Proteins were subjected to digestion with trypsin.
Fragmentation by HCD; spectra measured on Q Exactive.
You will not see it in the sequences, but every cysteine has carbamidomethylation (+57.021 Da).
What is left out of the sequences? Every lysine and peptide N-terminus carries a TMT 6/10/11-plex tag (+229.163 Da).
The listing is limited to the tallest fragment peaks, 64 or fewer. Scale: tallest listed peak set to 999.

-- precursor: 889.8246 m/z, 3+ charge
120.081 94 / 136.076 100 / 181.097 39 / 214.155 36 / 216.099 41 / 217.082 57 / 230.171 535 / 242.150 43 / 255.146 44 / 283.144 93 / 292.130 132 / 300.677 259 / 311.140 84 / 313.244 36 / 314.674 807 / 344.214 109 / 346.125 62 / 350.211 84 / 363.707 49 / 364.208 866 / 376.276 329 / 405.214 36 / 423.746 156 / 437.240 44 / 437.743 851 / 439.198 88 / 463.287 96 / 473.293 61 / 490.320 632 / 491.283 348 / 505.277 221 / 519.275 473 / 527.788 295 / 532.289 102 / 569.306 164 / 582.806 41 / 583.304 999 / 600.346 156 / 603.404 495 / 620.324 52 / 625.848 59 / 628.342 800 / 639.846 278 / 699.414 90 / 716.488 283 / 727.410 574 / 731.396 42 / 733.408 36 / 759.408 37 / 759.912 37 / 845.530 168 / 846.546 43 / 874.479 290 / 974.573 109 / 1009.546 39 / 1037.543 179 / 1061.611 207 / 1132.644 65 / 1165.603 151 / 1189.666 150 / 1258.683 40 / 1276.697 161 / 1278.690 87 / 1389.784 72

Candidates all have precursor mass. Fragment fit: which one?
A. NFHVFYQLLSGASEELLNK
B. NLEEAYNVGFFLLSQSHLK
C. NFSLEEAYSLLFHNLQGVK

Answer A: NFHVFYQLLSGASEELLNK. For the b and y ions, the match counts are 25 for A, 2 for B and 4 for C.

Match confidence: confident
Peak labels: b7++ 583.304 | b4++ 364.208 | b5++ 437.743 | b3++ 314.674 | b3 628.342 | y2 490.320 | b4 727.410 | tag ion 230.171 | y3 603.404 | b6++ 519.275 | b2 491.283 | y1 376.276 | b5 874.479 | y4 716.488 | b8++ 639.846 | y7 1061.611 | b6 1037.543 | y5 845.530 | y10 1276.697 | a3 600.346 | b7 1165.603 | y9 1189.666 | YQ internal 292.130 | y6 974.573 | b1 344.214 | Imm-Y 136.076 | a2 463.287 | Imm-F 120.081 | FY-CO internal 283.144 | a4 699.414 | FYQ internal 439.198 | b8 1278.690 | FY internal 311.140 | y11 1389.784 | y8 1132.644 | SEE internal 346.125 | y2-NH3 473.293 | SE internal 217.082 | QL internal 242.150 | b10-NH3++ 731.396 | SGA internal 216.099 | y10-H2O 1258.683 | a6 1009.546 | b11-H2O++ iso1 759.912 | b11-H2O++ 759.408 | YQL internal 405.214 | QL-CO internal 214.155